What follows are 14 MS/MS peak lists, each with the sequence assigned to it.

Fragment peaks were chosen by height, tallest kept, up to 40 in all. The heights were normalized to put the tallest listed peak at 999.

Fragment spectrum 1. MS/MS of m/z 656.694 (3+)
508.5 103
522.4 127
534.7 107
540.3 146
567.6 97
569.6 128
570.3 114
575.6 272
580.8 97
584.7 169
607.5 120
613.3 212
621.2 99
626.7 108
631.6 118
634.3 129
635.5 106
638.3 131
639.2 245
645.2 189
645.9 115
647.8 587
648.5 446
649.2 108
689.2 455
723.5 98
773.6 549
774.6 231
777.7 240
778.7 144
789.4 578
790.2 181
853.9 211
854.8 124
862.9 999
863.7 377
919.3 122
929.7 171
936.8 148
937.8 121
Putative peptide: MLM[Oxidation]TVDENLKPLPVPVR [0.85]; M[Oxidation]LMTVDENLKPLPVPVR [0.15]
Localization is not certain.
Share of listed intensity explained: 32%; Neutral mass: 1967.060 Da; Stretches of unproven order: T4-V5, E7-K10, L12-R17
Explained peaks for the first candidate:
777.7: y7+
631.6: y11++
689.2: y12++
789.4: y14++
862.9: y15++
919.3: y16++
645.2: b11++
778.7: y7+ M+1

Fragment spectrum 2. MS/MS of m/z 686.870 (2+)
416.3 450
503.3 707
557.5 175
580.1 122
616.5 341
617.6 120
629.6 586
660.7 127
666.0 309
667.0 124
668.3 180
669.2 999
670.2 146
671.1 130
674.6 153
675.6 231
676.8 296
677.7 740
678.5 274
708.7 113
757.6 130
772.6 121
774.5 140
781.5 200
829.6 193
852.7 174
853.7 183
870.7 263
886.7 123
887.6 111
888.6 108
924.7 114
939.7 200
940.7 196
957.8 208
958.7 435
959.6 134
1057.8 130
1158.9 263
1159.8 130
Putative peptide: ITTVENVLSPGDK [0.99]
Share of listed intensity explained: 50%; Neutral mass: 1371.725 Da; Stretches of unproven order: I1-T2, N6-V7, P10-K13
Explained peaks:
416.3: y4+
503.3: y5+
616.5: y6+
829.6: y8+
958.7: y9+
1057.8: y10+
1158.9: y11+
580.1: y11++
757.6: b7+
870.7: b8+
957.8: b9+
852.7: b8-H2O+
853.7: b8-NH3+
939.7: b9-H2O+
677.7: prec-H2O++
617.6: y6+ M+1
959.6: y9+ M+1
1159.8: y11+ M+1

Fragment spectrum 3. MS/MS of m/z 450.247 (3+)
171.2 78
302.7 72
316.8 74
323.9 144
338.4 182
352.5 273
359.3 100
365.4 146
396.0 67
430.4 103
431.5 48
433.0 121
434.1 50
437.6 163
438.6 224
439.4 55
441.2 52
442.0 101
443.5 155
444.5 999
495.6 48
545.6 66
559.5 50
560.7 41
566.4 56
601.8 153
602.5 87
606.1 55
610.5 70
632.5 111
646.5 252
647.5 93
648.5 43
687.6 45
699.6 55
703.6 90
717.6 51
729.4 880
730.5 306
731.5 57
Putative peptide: YHAFLASEAVIK [0.99]
Share of listed intensity explained: 43%; Source protein: Ribosomal protein (SELMODRAFT_230302, D8QZ46); Neutral mass: 1347.719 Da; Stretches of unproven order: Y1-L5, A9-I11
Explained peaks:
430.4: y4+
559.5: y5+
646.5: y6+
323.9: y6++
717.6: y7+
632.5: b5+
316.8: b5++
703.6: b6+
352.5: b6++
601.8: b11++
359.3: y3+ or y7++
444.5: prec-H2O+++
647.5: y6+ M+1

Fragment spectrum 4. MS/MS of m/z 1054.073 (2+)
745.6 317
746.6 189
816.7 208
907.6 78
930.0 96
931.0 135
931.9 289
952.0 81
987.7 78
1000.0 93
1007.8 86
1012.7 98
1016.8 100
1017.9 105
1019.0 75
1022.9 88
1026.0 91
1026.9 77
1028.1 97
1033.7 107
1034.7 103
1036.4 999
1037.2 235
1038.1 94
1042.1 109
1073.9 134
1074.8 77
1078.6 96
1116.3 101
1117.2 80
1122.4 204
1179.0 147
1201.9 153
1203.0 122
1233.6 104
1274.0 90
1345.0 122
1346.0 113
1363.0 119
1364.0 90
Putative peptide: VFFLGTQIGAGSIAPFTQPR [0.90]
Share of listed intensity explained: 38%; Neutral mass: 2106.131 Da; Stretches of unproven order: V1-I8, G9-A10, P15-R20
Explained peaks:
745.6: y6+
816.7: y7+
930.0: y8+
1016.8: y9+
1073.9: y10+
1201.9: y12+
1179.0: b12+
1363.0: b14+
1017.9: b10-NH3+
1274.0: b13-H2O+
1345.0: b14-H2O+
746.6: y6+ M+1
1019.0: b10-NH3+ M+1
1203.0: y12+ M+1
1346.0: b14-H2O+ M+1
1364.0: b14+ M+1

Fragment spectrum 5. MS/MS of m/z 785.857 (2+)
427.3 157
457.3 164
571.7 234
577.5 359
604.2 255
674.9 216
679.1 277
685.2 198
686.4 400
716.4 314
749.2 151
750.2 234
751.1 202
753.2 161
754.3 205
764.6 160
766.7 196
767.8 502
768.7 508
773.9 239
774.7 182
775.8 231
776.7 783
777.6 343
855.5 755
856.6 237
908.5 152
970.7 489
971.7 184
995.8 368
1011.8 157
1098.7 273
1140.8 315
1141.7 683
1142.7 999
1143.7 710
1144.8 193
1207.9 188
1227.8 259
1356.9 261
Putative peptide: TLEEQDPDWYFK [0.99]
Share of listed intensity explained: 31%; Source protein: ACB domain-containing protein (SELMODRAFT_20979, D8SN17); Neutral mass: 1569.699 Da; Stretches of unproven order: T1-L2, P7-W9, Y10-K12
Explained peaks:
457.3: y3+
855.5: y6+
970.7: y7+
1098.7: y8+
1227.8: y9+
1356.9: y10+
679.1: y10++
716.4: b6+
776.7: prec-H2O++
856.6: y6+ M+1
971.7: y7+ M+1

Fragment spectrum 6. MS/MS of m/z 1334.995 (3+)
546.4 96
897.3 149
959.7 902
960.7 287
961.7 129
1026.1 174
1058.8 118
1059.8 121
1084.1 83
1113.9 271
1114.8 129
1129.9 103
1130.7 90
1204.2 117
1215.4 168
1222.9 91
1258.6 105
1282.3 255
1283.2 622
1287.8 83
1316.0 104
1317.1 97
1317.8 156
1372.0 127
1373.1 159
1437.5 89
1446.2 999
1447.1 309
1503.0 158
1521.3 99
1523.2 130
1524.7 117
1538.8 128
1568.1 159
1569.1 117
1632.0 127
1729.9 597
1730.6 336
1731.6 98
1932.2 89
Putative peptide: FDLAVPVEELPQSGNEEVQEPQPVLEAVPEASEEAVK [0.90]
Share of listed intensity explained: 34%; Source protein: Uncharacterized protein (SELMODRAFT_446268, D8SPZ7); Neutral mass: 4001.963 Da; Stretches of unproven order: F1-V5, P6-L10, P11-N15, E16-E20, P21-Q22, P23-V24, L25-E26, P29-K37
Explained peaks:
959.7: y9+
1058.8: y10+
1129.9: y11+
1372.0: y13+
1568.1: y15+
897.3: y17++
1204.2: y22++
546.4: b5+
1113.9: b10+
1523.2: b28++
960.7: y9+ M+1
1114.8: b10+ M+1
1130.7: y11+ M+1
1569.1: y15+ M+1

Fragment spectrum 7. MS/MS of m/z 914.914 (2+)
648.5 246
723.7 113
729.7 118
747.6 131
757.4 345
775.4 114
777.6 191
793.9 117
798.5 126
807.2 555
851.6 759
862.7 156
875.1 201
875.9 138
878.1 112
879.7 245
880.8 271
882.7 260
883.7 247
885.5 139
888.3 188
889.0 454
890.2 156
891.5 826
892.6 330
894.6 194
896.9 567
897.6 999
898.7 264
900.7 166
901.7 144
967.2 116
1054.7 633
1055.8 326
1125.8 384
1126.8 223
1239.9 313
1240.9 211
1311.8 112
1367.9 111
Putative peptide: ESTGSGANAYNESETLAK [0.90]
Share of listed intensity explained: 39%; Source protein: Uncharacterized protein (SELMODRAFT_109782, D8S6A3); Neutral mass: 1827.813 Da; Stretches of unproven order: E1-S2, T3-S5, G6-A7, S13-K18
Explained peaks:
648.5: y6+
777.6: y7+
891.5: y8+
1054.7: y9+
1125.8: y10+
1239.9: y11+
1367.9: y13+
807.2: y16++
775.4: b9+
892.6: y8+ M+1
1055.8: y9+ M+1
1126.8: y10+ M+1
1240.9: y11+ M+1

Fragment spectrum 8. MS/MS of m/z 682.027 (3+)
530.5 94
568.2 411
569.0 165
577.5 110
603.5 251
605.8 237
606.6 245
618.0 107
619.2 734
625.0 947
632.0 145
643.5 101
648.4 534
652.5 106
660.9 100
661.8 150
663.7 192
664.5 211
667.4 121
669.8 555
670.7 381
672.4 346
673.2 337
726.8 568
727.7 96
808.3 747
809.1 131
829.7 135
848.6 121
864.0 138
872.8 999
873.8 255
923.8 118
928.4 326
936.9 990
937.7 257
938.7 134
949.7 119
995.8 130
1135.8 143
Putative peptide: TAQEYLQGNPLWLFHVK [0.99]
Share of listed intensity explained: 51%; Neutral mass: 2043.059 Da; Stretches of unproven order: N9-L11, F14-V16
Explained peaks:
530.5: y4+
643.5: y5+
829.7: y6+
577.5: y9++
605.8: y10++
669.8: y11++
726.8: y12++
808.3: y13++
872.8: y14++
936.9: y15++
625.0: y15+++
648.4: y16+++
949.7: b16++

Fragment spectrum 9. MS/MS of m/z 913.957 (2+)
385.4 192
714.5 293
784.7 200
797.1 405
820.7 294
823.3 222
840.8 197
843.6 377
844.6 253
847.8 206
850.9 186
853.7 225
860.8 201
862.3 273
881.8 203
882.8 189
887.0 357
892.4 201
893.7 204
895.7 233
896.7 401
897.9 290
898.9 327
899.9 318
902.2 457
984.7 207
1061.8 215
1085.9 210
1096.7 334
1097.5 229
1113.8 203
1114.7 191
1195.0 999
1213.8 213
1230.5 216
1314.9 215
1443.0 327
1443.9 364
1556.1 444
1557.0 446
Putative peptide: ELLEEQELEEAELPR [0.90]
Share of listed intensity explained: 39%; Neutral mass: 1825.899 Da; Stretches of unproven order: E1-E5, E7-L8, E10-E12, P14-R15
Explained peaks:
385.4: y3+
714.5: y6+
843.6: y7+
1085.9: y9+
1213.8: y10+
984.7: b8+
1113.8: b9+
1443.0: b12+
1556.1: b13+
840.8: y14-H2O++
853.7: b7-H2O+
1096.7: b9-NH3+
844.6: y7+ M+1
1097.5: b9-NH3+ M+1
1443.9: b12+ M+1
1557.0: b13+ M+1

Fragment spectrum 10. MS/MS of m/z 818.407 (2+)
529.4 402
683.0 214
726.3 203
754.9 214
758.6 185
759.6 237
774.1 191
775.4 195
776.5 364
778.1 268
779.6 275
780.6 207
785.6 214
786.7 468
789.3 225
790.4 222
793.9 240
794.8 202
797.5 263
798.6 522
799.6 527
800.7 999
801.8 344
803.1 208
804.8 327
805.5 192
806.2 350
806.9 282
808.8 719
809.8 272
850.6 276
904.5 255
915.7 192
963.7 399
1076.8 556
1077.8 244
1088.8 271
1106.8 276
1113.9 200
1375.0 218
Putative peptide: GQM[Oxidation]AGVLLEDSSSGIR [0.90]
Share of listed intensity explained: 20%; Neutral mass: 1634.799 Da; Stretches of unproven order: G1-Q2, M3-V6, D10-R16
Explained peaks:
850.6: y8+
963.7: y9+
1076.8: y10+
726.3: y14++
786.7: b8+
915.7: b9+
758.6: a8+
1077.8: y10+ M+1

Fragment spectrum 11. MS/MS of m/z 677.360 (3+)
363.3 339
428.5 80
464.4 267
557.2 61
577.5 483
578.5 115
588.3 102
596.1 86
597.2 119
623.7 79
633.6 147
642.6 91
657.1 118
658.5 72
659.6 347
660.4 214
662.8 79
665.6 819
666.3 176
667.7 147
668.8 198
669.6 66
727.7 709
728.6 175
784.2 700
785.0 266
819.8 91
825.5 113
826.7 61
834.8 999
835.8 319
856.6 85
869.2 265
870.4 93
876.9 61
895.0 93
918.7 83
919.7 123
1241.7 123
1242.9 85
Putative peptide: IEGEELALDAAELVITSTR [0.90]
Share of listed intensity explained: 54%; Source protein: Sucrose-phosphate synthase (Sps2, D8RMM3); Neutral mass: 2029.058 Da; Stretches of unproven order: I1-L8, D9-A11, L13-V14, S17-R19
Explained peaks:
363.3: y3+
464.4: y4+
577.5: y5+
918.7: y8+
588.3: y11++
428.5: b8++
557.2: b11++
1241.7: b12+
727.7: b14++
784.2: b15++
834.8: b16++
658.5: y6-H2O+
825.5: b16-H2O++
869.2: b17-H2O++
919.7: b18-H2O++
578.5: y5+ M+1

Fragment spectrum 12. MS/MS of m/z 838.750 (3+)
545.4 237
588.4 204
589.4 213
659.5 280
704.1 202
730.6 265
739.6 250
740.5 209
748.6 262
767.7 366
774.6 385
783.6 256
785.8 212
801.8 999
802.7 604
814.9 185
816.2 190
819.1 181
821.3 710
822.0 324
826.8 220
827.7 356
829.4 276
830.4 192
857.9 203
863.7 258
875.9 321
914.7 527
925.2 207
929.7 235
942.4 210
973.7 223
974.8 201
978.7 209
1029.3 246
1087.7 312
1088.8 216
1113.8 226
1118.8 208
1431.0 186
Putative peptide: ETNIETILQAADEIQADNPSVSR [0.90]
Share of listed intensity explained: 22%; Neutral mass: 2513.228 Da; Stretches of unproven order: E1-I4, E5-L8, Q9-A10, A11-I14, Q15-A16, P19-R23
Explained peaks:
545.4: y5+
659.5: y6+
774.6: y7+
973.7: y9+
1029.3: y19++
914.7: b8+
1113.8: b10+
783.6: b7-H2O+
826.8: b15-H2O++

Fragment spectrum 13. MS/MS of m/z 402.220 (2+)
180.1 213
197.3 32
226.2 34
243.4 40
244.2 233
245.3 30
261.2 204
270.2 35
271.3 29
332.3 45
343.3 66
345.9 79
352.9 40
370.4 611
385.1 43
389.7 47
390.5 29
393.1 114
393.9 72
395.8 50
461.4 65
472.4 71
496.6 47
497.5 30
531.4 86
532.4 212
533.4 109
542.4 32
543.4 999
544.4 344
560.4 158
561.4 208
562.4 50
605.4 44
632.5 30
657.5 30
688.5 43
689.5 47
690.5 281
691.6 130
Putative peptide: LM[Oxidation]AEVPK [0.99]
Share of listed intensity explained: 61%; Source protein: 40S ribosomal protein S25 (SELMODRAFT_172404, D8RLJ6); Neutral mass: 802.425 Da; Stretches of unproven order: none
Explained peaks:
244.2: y2+
343.3: y3+
472.4: y4+
543.4: y5+
690.5: y6+
345.9: y6++
261.2: b2+
332.3: b3+
461.4: b4+
560.4: b5+
657.5: b6+
243.4: b2-H2O+
542.4: b5-H2O+
532.4: a5+
393.1: prec-H2O++
544.4: y5+ M+1
691.6: y6+ M+1

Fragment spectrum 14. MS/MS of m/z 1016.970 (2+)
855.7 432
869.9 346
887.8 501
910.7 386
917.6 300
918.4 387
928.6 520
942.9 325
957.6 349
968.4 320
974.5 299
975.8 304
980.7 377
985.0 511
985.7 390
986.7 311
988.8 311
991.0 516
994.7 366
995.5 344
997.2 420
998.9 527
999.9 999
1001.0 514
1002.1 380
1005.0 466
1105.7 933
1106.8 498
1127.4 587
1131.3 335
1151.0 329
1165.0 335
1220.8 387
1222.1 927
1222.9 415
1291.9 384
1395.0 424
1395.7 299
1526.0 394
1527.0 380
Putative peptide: GFGFVSFADPSAADM[Oxidation]AVAEK [0.90]
Share of listed intensity explained: 24%; Source protein: RRM domain-containing protein (SELMODRAFT_101375, D8RTI0); Neutral mass: 2031.925 Da; Stretches of unproven order: F2-V5, S6-F7, P10-K20
Explained peaks:
1105.7: y11+
1220.8: y12+
1291.9: y13+
1526.0: y15+
988.8: y19++
928.6: b9+
910.7: b9-H2O+
1106.8: y11+ M+1
1527.0: y15+ M+1

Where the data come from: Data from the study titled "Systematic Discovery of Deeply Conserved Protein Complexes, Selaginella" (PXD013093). Organism: Selaginella moellendorffii. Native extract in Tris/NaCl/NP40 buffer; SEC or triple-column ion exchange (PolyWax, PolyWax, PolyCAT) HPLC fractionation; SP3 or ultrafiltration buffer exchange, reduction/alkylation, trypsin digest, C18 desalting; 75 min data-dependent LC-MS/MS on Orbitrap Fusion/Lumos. The digest was prepared with trypsin. Which instrument? Orbitrap Fusion Lumos. Fragment masses are of low resolution, good to about 0.5 m/z.